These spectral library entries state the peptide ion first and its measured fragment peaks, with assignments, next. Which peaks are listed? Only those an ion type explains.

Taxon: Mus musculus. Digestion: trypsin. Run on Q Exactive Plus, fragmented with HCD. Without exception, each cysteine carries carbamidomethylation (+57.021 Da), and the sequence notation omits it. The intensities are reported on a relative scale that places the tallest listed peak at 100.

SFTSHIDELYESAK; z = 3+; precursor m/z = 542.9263
120.081:74 imm. F
129.102:32 y1-H2O
130.086:15 y1-NH3
136.076:39 imm. Y
147.113:28 y1
201.123:11 y2-NH3
207.112:100 a2
218.150:25 y2
235.106:10 b2
305.181:20 y3
326.144:16 int TSH
434.224:11 y4
597.286:17 y5
602.794:20 y10++
954.435:25 y8
1067.522:19 y9
Certainty: 99%